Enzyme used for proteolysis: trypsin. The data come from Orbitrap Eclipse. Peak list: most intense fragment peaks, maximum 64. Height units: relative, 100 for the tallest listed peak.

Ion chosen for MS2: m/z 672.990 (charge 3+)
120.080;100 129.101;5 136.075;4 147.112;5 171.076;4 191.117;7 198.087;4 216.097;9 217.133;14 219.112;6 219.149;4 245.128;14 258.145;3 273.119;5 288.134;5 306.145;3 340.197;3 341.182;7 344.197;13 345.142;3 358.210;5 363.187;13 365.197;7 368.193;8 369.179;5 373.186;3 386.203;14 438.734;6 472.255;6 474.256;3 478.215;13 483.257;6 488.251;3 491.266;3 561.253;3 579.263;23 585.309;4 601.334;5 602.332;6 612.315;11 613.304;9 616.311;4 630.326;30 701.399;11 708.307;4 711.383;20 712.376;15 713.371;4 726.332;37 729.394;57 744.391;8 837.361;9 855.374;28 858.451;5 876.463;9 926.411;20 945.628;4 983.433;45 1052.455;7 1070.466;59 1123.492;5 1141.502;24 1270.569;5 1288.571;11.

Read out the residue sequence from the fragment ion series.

At charge 3+, a precursor m/z of 672.990 gives a neutral mass of 2015.948 Da.

Take water plus a proton (19.018) as the start and read the y series from the C-terminus:
y1 147.112: +128.094 = K
y3 363.187: +216.075 = a gap that may be D + T, or E + S (this step gives no order)
y4 478.215: +115.028 = D
y5 579.263: +101.048 = T
y6 726.332: +147.069 = F
y7 855.374: +129.042 = E
y8 926.411: +71.037 = A
y9 983.433: +57.022 = G
y10 1070.466: +87.033 = S
y11 1141.502: +71.036 = A
y12 1288.571: +147.069 = F
Step from the final y ion to the whole peptide (MH+): 728.38 = a stretch of undetermined residues

From the N-terminus, the b series, with one proton (1.007) as its origin:
b2 216.097: +215.090 = a gap that may be N + T, or Q + S (this step gives no order)
b3 273.119: +57.022 = G
b4 386.203: +113.084 = L/I
b5 483.257: +97.054 = P
b6 630.326: +147.069 = F
b7 729.394: +99.068 = V
b8 876.463: +147.069 = F

The steps fix <gap 215.090>GLPFVFASGAEFTD<gap 216.075>K, where a mass stands for residues that they leave open. Read L as L or I.

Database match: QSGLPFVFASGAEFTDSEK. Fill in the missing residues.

The gap of 215.090 is QS, calculated 215.091.
The gap of 216.075 is SE, calculated 216.075.
Its calculated mass is 2015.948 Da, and the precursor gives 2015.948.

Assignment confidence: 0.99
Interpreted peaks:
147.112,y1 +K
363.187,y3 +SE
478.215,y4 +D
579.263,y5 +T
726.332,y6 +F
855.374,y7 +E
926.411,y8 +A
983.433,y9 +G
1070.466,y10 +S
1141.502,y11 +A
1288.571,y12 +F
216.097,b2 +QS
273.119,b3 +G
386.203,b4 +L
483.257,b5 +P
630.326,b6 +F
729.394,b7 +V
876.463,b8 +F
129.101,y1-H2O
258.145,y2-H2O
561.253,y5-H2O
837.361,y7-H2O
1052.455,y10-H2O
1123.492,y11-H2O
1270.569,y12-H2O
198.087,b2-H2O
368.193,b4-H2O
369.179,b4-NH3
612.315,b6-H2O
613.304,b6-NH3
711.383,b7-H2O
858.451,b8-H2O
245.128,a3
358.210,a4
602.332,a6
701.399,a7
191.117,int FA-CO
219.112,int FA
288.134,int FAS-H2O
306.145,int FAS
344.197,int PFV
345.142,int SGAE
491.266,int PFVF
120.080,F immonium